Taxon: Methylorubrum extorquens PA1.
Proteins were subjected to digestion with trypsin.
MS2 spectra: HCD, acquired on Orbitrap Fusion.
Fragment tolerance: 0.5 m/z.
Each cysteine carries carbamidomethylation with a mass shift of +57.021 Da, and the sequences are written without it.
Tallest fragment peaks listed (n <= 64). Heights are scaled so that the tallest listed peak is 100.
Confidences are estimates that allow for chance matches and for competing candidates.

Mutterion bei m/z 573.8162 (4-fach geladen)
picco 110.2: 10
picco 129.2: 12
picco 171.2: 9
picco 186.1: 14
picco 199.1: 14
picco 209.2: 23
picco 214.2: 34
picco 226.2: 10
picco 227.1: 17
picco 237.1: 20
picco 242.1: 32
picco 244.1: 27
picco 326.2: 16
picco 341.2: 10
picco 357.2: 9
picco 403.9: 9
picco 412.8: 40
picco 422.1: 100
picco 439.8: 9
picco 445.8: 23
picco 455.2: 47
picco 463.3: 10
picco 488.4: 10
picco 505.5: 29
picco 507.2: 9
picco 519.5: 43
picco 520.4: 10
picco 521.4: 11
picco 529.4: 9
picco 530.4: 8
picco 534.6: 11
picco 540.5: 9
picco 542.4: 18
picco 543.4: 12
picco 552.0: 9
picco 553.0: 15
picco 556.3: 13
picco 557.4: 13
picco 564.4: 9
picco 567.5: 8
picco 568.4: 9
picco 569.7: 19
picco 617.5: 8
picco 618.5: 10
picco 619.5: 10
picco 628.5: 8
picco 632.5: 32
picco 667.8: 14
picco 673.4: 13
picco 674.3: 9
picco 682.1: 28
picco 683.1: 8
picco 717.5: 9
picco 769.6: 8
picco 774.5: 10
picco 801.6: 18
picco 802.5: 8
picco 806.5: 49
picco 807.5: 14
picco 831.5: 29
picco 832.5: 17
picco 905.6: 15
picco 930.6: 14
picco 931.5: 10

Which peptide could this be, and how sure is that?
1. HVLLVGHSGHPEVVGTMGQLPK (prob. 90%)

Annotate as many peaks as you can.
y(1)-H2O	129.2
a(2)	209.2
y(2)-H2O	226.2
y(2)-NH3	227.1
b(2)	237.1
y(2)	244.1
y(3)	357.2
b(12)^3 or b(8)^2	422.1
b(13)^3	455.2
b(4)	463.3
b(10)^2	519.5
y(5)	542.4
parent-H2O^4	569.7
b(6) or y(12)-H2O^2	619.5
y(12)^2	628.5
b(12)^2	632.5
y(6)	673.4
b(13)^2	682.1
y(7)	774.5
b(16)-H2O^2	801.6
y(8)	831.5
y(8) 13C	832.5
y(9)	930.6
y(9) 13C	931.5